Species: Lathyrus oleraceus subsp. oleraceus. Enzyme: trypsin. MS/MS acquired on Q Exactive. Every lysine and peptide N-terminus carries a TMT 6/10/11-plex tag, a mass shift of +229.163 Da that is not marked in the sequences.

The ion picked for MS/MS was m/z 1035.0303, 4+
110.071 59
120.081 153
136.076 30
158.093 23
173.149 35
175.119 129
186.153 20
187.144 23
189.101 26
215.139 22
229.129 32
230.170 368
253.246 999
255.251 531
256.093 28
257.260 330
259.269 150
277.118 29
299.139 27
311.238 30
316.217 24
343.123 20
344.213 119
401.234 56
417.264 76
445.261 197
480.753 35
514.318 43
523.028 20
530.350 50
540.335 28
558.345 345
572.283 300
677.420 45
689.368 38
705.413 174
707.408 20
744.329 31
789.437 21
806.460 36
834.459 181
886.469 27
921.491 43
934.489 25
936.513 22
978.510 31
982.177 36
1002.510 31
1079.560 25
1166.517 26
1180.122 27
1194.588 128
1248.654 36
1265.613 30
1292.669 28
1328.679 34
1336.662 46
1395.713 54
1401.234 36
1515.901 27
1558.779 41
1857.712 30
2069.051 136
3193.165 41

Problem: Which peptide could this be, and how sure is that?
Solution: NTIFESGTDAAFASHKTNEVYFFKGDYYAR - 99%

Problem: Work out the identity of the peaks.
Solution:
imm H	110.071
imm F	120.081
imm Y	136.076
y1-NH3	158.093
y1	175.119
int TI-CO	187.144
int TI	215.139
y2-NH3	229.129
intact tag	230.170
int FE	277.118
a1	316.217
b1	344.213
a2	417.264
b2	445.261
a3	530.350
b3-H2O	540.335
b3	558.345
y4	572.283
a4	677.420
y9-H2O^2	689.368
b4	705.413
y6	744.329
a5	806.460
b5	834.459
b6	921.491
y19^3	934.489
b7	978.510
b8	1079.560
y15^2	1180.122
b9	1194.588
y8	1248.654
b10	1265.613
b11	1336.662
y9	1395.713
y19^2	1401.234
y10	1558.779
prec^2	2069.051

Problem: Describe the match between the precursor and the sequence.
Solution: Against the calculated m/z of 1035.0295, the error is +0.8 ppm.

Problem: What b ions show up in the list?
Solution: b1, b2, b3, b4, b5, b6, b7, b8, b9, b10 and b11.

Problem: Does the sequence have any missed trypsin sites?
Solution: Cleavage did not occur after K16 and K24; the total is 2.

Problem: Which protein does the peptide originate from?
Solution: Albumin-2 (P08688, Pisum sativum), residues 168 to 197 (other genes whose proteins hold it: 1).